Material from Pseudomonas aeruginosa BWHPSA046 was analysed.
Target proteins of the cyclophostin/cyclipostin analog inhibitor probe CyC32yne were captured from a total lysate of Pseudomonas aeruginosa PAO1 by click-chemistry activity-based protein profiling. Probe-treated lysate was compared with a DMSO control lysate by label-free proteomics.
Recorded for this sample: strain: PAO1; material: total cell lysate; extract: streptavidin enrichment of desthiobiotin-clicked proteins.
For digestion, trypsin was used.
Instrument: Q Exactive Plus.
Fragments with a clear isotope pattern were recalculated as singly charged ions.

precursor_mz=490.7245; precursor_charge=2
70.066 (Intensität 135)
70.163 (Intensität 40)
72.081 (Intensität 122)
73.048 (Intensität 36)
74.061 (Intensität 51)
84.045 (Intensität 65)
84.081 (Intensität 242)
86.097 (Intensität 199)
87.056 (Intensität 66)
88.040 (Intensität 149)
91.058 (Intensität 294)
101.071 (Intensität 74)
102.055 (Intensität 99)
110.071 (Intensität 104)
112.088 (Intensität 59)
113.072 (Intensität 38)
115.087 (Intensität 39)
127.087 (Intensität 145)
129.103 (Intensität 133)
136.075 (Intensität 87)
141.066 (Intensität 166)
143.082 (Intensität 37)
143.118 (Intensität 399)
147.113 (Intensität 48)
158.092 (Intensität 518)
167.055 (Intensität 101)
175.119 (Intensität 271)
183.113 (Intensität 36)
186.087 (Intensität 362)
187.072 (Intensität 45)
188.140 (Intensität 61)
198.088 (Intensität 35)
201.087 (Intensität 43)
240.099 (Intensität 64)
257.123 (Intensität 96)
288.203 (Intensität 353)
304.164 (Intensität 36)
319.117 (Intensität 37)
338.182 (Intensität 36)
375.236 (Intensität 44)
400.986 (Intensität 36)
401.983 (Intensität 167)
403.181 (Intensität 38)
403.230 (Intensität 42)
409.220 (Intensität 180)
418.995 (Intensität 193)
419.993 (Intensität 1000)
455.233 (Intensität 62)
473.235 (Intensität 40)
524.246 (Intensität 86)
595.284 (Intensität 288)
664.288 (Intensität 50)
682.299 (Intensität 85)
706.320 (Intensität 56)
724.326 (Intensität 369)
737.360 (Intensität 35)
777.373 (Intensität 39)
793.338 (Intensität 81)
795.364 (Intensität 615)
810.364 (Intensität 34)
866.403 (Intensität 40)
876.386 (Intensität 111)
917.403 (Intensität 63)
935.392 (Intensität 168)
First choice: NAAEADAYR [confident]
Cleavages seen: 8 of 8; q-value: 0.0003; Protein match: Dihydroorotase (pyrC, P72170); Species: Pseudomonas aeruginosa; Measured neutral mass: 979.434 Da; Residues whose order the peaks leave open: none
Peak assignments: 84.045 [E-H2O immonium] | 87.056 [a1] | 88.040 [D immonium] | 102.055 [E immonium] | 112.088 [R-NH3 immonium] | 136.075 [Y immonium] | 158.092 [a2] | 175.119 [y1] | 186.087 [b2] | 240.099 [b3-NH3] | 257.123 [b3] | 338.182 [y2] | 409.220 [y3] | 524.246 [y4] | 595.284 [y5] | 706.320 [y6-H2O] | 724.326 [y6] | 795.364 [y7] | 866.403 [y8]